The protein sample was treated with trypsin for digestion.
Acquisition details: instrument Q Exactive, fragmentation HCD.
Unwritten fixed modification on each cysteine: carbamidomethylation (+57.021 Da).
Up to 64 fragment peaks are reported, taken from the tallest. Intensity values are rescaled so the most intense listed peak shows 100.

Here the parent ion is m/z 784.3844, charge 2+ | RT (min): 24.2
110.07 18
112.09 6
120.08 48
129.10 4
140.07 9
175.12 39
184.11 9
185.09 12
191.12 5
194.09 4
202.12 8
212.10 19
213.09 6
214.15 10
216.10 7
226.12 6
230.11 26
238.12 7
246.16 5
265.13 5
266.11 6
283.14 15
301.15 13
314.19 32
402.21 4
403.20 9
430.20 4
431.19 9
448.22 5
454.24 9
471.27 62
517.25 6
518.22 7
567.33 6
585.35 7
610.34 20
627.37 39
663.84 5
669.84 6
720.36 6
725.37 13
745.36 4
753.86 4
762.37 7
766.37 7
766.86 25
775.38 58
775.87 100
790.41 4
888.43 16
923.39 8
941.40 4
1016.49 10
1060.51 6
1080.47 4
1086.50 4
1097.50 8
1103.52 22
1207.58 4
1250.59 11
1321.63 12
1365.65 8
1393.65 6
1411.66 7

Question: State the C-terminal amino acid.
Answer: Arginine (R).

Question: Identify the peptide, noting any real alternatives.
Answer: QTAFSQYDRPQAR 99%

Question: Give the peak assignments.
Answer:
| m/z | ion |
|---|---|
| 112.09 | immonium R-NH3 |
| 120.08 | immonium F |
| 175.12 | y1 |
| 202.12 | a2 |
| 212.10 | b2-H2O |
| 213.09 | b2-NH3 |
| 216.10 | int. SQ |
| 226.12 | int. PQ |
| 230.11 | b2 |
| 246.16 | y2 |
| 283.14 | b3-H2O |
| 301.15 | b3 |
| 430.20 | b4-H2O |
| 431.19 | b4-NH3 |
| 448.22 | b4 |
| 454.24 | y4-NH3 |
| 471.27 | y4 |
| 517.25 | b5-H2O |
| 518.22 | b5-NH3 |
| 610.34 | y5-NH3 |
| 627.37 | y5 |
| 669.84 | y11²⁺ |
| 720.36 | y12²⁺ |
| 725.37 | y6-NH3 |
| 775.38 | parent-H2O²⁺ |
| 775.87 | parent-NH3²⁺ |
| 888.43 | y7-NH3 |
| 923.39 | b8-H2O |
| 941.40 | b8 |
| 1016.49 | y8-NH3 |
| 1080.47 | b9-NH3 |
| 1097.50 | b9 |
| 1103.52 | y9-NH3 |
| 1250.59 | y10-NH3 |
| 1321.63 | y11-NH3 |
| 1365.65 | a12 |
| 1393.65 | b12 |

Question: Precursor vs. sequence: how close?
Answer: The deviation from the calculated m/z of 784.3842 is +0.2 ppm.

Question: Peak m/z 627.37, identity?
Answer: m/z 627.37: y5, the last 5 residues (RPQAR), charge 1+.